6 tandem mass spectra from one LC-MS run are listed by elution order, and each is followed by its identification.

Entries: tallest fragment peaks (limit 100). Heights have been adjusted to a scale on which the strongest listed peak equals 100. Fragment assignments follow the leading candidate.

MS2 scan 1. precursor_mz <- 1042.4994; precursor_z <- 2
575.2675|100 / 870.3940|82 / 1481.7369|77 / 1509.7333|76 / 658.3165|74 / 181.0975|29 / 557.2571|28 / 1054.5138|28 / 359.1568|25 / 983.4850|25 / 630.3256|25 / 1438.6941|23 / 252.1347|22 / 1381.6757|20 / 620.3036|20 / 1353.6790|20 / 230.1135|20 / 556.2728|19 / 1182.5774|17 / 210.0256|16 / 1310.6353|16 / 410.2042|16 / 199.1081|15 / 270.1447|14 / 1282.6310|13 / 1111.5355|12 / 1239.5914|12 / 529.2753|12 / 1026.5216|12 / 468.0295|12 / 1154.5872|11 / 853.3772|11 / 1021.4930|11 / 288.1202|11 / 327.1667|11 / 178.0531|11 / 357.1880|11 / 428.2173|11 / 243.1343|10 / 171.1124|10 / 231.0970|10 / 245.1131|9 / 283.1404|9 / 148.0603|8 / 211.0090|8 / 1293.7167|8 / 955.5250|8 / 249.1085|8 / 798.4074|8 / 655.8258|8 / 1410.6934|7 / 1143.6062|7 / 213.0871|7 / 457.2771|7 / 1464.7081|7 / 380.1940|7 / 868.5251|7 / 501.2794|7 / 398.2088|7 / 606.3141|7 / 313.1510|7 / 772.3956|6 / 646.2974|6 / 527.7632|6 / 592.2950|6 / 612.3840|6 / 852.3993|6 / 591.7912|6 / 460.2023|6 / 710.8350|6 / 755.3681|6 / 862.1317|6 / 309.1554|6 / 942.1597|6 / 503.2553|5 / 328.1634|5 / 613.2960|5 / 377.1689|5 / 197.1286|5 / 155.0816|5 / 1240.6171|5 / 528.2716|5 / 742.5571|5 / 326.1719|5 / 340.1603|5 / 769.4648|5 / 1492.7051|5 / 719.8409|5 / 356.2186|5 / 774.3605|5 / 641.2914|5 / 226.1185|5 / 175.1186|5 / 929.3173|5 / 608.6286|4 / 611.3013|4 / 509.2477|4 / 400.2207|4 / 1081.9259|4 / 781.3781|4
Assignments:
  148.0603 y1 +E
  249.1085 y2 +T
  377.1689 y4 +AG
  575.2675 y6 +PT
  646.2974 y7 +A
  774.3605 y9 +AG
  357.1880 b3 +RAE
  529.2753 b5 +TA
  658.3165 b6 +E
  755.3681 b7 +P
  870.3940 b8 +D
  983.4850 b9 +L
  1054.5138 b10 +A
  1111.5355 b11 +G
  556.2728 b11++
  1182.5774 b12 +A
  591.7912 b12++
  1239.5914 b13 +G
  620.3036 b13++
  1310.6353 b14 +A
  655.8258 b14++
  1381.6757 b15 +A
  1438.6941 b16 +G
  719.8409 b16++
  1509.7333 b17 +A
  231.0970 y2-H2O
  288.1202 y3-H2O
  359.1568 y4-H2O
  460.2023 y5-H2O
  557.2571 y6-H2O
  340.1603 b3-NH3
  641.2914 b6-NH3
  853.3772 b8-NH3
  611.3013 b13-H2O++
  710.8350 b16-H2O++
  1492.7051 b17-NH3
  501.2794 a5
  630.3256 a6
  1026.5216 a10
  1154.5872 a12
  1282.6310 a14
  1353.6790 a15
  1410.6934 a16
  1481.7369 a17
  171.1124 internal PT-CO
  181.0975 internal PT-H2O
  199.1081 internal PT
  213.0871 internal PD
  226.1185 internal GAP
  230.1135 internal TAG
  252.1347 internal APT-H2O
  270.1447 internal APT
  326.1719 internal PDL
  327.1667 internal GAPT
  428.2173 internal PTAGT
  592.2950 b12++ isotope
Best hit: RAETAEPDLAGAGAAGAPTAGTE
Estimated probability: 99%
Mass error: +1.2 ppm
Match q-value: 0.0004

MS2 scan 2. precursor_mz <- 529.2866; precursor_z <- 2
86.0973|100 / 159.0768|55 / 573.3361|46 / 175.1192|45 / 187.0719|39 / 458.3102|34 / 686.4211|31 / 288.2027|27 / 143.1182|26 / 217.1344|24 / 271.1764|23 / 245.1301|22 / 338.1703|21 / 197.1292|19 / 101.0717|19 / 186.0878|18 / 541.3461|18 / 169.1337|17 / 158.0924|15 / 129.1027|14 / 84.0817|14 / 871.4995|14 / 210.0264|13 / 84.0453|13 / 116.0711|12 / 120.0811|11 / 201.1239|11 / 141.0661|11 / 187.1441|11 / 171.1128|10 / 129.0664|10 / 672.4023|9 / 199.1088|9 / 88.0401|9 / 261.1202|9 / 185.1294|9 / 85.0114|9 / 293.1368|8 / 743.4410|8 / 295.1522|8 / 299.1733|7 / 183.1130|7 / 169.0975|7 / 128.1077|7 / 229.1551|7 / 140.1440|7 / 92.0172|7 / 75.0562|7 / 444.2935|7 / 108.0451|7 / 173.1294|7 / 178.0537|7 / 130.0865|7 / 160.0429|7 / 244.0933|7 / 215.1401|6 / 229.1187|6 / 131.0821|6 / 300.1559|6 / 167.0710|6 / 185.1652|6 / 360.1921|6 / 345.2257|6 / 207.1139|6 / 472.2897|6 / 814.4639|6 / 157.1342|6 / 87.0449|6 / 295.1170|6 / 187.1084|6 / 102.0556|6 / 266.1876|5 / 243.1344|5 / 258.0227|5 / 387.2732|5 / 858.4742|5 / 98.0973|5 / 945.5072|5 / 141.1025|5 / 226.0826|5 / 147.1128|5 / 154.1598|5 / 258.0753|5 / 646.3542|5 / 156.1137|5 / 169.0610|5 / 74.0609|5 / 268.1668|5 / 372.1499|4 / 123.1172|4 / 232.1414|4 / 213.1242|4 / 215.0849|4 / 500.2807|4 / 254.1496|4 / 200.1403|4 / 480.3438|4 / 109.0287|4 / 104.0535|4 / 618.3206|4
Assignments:
  175.1192 y1 +R
  288.2027 y2 +I
  387.2732 y3 +V
  458.3102 y4 +A
  573.3361 y5 +D
  686.4211 y6 +L
  871.4995 y8 +GQ
  187.0719 b2 +DA
  244.0933 b3 +G
  372.1499 b4 +Q
  158.0924 y1-NH3
  271.1764 y2-NH3
  169.0610 b2-H2O
  226.0826 b3-H2O
  88.0401 a1
  159.0768 a2
  129.0664 internal AG
  143.1182 internal AV-CO
  171.1128 internal AV
  186.0878 internal GQ
  201.1239 internal LD-CO
  229.1187 internal LD
  299.1733 internal GQL
  300.1559 internal LDA
  84.0453 imm. Q-NH3
  86.0973 imm. L/I
  101.0717 imm. Q
Best hit: DAGQLDAVIR
Estimated probability: 99%
Mass error: +2.1 ppm
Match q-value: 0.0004

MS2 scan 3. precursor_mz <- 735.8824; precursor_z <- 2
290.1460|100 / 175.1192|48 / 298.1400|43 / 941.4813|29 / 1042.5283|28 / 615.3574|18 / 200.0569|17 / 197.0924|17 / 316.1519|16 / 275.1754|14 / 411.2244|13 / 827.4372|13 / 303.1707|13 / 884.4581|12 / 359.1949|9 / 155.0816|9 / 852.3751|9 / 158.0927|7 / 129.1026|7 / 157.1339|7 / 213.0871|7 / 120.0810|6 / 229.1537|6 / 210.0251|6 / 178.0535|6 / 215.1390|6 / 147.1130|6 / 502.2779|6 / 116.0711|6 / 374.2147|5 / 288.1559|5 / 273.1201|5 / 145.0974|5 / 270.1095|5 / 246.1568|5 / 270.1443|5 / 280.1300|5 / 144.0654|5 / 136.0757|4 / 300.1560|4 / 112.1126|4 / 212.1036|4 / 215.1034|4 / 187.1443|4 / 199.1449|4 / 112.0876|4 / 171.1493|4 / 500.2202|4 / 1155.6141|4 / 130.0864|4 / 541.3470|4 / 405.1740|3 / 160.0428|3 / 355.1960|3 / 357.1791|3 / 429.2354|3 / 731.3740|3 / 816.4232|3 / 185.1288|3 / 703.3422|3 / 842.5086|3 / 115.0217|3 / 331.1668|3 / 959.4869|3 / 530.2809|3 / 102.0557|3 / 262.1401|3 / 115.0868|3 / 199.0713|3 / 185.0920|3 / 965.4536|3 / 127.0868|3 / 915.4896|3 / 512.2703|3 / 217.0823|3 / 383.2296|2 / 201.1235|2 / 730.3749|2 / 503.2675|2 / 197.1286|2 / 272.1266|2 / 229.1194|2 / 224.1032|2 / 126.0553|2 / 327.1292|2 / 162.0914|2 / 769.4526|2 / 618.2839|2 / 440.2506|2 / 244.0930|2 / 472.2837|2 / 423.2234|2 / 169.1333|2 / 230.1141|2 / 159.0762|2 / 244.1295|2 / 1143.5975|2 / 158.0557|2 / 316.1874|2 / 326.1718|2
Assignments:
  175.1192 y1 +R
  246.1568 y2 +A
  374.2147 y3 +Q
  502.2779 y4 +Q
  615.3574 y5 +L
  827.4372 y7 +PD
  884.4581 y8 +G
  941.4813 y9 +G
  1042.5283 y10 +T
  1155.6141 y11 +L
  144.0654 b1 +[Acetyl]-T
  215.1034 b2 +A
  316.1519 b3 +T
  429.2354 b4 +L
  530.2809 b5 +T
  158.0927 y1-NH3
  197.0924 b2-H2O
  298.1400 b3-H2O
  411.2244 b4-H2O
  512.2703 b5-H2O
  116.0711 a1
  288.1559 a3
  127.0868 internal GP-CO
  155.0816 internal GP
  159.0762 internal TG
  185.0920 internal PD-CO
  187.1443 internal TL-CO
  197.1286 internal TL-H2O
  201.1235 internal DL-CO
  212.1036 internal GGP
  213.0871 internal PD
  215.1390 internal TL
  229.1194 internal DL
  270.1095 internal GPD
  316.1874 internal TLT
  326.1718 internal PDL
  327.1292 internal GGPD
  357.1791 internal DLQ
  112.0876 imm. R-NH3
Best hit: [Acetyl]-TATLTGGPDLQQAR
Estimated probability: 99%
Mass error: +1.9 ppm
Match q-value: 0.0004

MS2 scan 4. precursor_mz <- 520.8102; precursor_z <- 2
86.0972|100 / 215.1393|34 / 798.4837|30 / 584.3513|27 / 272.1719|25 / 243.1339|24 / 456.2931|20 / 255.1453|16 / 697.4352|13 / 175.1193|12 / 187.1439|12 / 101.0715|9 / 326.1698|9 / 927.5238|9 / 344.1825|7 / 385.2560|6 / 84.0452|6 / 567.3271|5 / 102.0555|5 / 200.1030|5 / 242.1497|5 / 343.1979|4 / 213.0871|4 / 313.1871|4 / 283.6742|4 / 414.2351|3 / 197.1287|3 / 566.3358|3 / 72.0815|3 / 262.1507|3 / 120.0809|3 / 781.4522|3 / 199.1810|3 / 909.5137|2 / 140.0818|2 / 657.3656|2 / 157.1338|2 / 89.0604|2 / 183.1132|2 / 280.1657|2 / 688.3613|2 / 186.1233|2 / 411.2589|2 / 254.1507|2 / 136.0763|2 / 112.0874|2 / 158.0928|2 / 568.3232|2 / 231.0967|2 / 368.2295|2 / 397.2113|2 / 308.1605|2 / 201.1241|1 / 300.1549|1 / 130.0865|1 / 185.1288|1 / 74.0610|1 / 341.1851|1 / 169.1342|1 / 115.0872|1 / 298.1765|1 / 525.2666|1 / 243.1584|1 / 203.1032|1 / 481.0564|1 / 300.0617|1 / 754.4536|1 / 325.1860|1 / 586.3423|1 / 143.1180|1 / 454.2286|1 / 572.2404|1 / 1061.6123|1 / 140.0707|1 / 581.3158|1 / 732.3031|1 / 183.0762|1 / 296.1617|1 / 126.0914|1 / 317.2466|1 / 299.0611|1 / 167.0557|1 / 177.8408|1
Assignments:
  175.1193 y1 +R
  272.1719 y2 +P
  385.2560 y3 +I
  456.2931 y4 +A
  584.3513 y5 +Q
  697.4352 y6 +L
  798.4837 y7 +T
  927.5238 y8 +E
  243.1339 b2 +IE
  344.1825 b3 +T
  158.0928 y1-NH3
  255.1453 y2-NH3
  368.2295 y3-NH3
  567.3271 y5-NH3
  781.4522 y7-NH3
  909.5137 y8-H2O
  326.1698 b3-H2O
  215.1393 a2
  157.1338 internal AI-CO
  185.1288 internal AI
  200.1030 internal QA
  203.1032 internal ET-CO
  213.0871 internal ET-H2O
  231.0967 internal ET
  242.1497 internal LQ
  313.1871 internal LQA
  325.1860 internal TLQ-H2O
  343.1979 internal TLQ
  414.2351 internal TLQA
  74.0610 imm. T
  84.0452 imm. E-H2O
  86.0972 imm. L/I
  101.0715 imm. Q
  102.0555 imm. E
  112.0874 imm. R-NH3
Best hit: IETLQAIPR
Estimated probability: 99%
Mass error: +3.1 ppm
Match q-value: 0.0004

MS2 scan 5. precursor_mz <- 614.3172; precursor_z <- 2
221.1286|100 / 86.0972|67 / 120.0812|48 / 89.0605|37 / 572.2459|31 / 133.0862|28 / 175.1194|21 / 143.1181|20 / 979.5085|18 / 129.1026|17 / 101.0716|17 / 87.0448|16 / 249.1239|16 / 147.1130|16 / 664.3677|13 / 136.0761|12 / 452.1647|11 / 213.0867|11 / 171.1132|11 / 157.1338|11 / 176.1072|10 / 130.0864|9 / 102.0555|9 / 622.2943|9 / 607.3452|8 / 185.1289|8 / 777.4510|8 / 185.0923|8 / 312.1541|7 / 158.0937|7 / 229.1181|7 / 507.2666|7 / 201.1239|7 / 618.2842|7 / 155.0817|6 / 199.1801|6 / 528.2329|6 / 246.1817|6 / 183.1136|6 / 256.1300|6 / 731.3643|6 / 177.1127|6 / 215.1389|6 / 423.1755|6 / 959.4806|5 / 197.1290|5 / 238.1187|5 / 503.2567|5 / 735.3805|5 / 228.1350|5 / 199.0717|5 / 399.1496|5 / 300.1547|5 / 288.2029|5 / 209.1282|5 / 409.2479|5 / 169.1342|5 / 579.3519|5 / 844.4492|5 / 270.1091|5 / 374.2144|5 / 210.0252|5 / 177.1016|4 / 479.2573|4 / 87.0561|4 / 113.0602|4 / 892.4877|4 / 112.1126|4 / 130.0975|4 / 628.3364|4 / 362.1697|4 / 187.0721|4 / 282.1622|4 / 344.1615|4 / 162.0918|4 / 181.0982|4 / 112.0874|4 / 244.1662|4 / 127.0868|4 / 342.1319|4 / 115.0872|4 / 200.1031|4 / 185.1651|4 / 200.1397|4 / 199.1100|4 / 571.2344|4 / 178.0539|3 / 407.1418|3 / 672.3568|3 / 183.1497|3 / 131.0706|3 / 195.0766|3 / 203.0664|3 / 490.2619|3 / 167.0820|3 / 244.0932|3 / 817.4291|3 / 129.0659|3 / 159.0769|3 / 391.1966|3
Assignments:
  147.1130 y1 +K
  246.1817 y2 +V
  409.2479 y3 +Y
  607.3452 y5 +PT
  664.3677 y6 +G
  777.4510 y7 +L
  892.4877 y8 +D
  979.5085 y9 +S
  490.2619 y9++
  249.1239 b2 +TF
  129.1026 y1-H2O
  130.0864 y1-NH3
  221.1286 a2
  238.1187 internal GPT-H2O
  256.1300 internal GPT
  344.1615 internal PTY-H2O
  362.1697 internal PTY
  86.0972 imm. L/I
  120.0812 imm. F
  136.0761 imm. Y
Best hit: TFSDLGPTYVK
Estimated probability: 99%
Mass error: +1.3 ppm
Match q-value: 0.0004

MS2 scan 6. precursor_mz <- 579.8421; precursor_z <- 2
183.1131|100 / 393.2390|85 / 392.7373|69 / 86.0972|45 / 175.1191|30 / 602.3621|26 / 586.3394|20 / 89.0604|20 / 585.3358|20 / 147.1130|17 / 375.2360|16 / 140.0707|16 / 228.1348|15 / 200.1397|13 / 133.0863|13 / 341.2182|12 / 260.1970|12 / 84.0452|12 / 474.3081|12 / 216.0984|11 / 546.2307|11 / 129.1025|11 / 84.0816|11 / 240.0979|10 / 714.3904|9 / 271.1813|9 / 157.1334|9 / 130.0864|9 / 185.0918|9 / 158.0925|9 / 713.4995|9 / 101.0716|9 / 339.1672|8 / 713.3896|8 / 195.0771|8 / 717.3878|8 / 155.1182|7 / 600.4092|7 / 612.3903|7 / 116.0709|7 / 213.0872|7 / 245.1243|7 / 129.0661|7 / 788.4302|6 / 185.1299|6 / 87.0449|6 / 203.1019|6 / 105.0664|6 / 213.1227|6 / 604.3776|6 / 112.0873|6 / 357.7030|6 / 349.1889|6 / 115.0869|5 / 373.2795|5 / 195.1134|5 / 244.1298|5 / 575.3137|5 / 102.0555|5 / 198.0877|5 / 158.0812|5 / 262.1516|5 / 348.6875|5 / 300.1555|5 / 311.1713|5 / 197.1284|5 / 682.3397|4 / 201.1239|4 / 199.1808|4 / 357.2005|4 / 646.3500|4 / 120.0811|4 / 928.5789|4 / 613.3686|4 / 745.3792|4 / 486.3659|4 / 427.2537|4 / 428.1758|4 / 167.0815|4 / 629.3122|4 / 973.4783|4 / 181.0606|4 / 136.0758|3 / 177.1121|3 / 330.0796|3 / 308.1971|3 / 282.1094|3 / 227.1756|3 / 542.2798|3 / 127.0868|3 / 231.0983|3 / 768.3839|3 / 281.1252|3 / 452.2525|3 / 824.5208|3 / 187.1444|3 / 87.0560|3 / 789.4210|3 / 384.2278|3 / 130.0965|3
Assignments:
  147.1130 y1 +K
  260.1970 y2 +L
  373.2795 y3 +I
  486.3659 y4 +L
  600.4092 y5 +N
  713.4995 y6 +L
  928.5789 y8 +SQ
  231.0983 b2 +ET
  129.1025 y1-H2O
  130.0864 y1-NH3
  824.5208 y7-NH3
  213.0872 b2-H2O
  428.1758 b4-H2O
  768.3839 b7-H2O
  102.0555 a1
  203.1019 a2
  84.0452 imm. E-H2O
  84.0816 imm. K-NH3
  86.0972 imm. L/I
  87.0560 imm. N
  101.0716 imm. Q
Best hit: ETSQLNLILK
Estimated probability: 90%
Mass error: +3.5 ppm
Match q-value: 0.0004

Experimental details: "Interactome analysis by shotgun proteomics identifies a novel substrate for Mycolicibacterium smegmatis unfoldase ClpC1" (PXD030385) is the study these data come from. Biological source: Mycolicibacterium smegmatis MC2 155. Interactome of the ClpC1 unfoldase in Mycolicibacterium smegmatis was profiled by co-immunoprecipitation of FLAG-tagged ClpC1 constructs and LC-MS/MS. Constructs were wild type, a Walker B trap mutant, the N-terminal domain only and the core without the N-terminal domain, with an empty-vector control, in biological triplicates. The sample: strain: MC2155; treatment: anti-FLAG co-immunoprecipitation. Digested with trypsin. The experiment used Q Exactive as its mass spectrometer.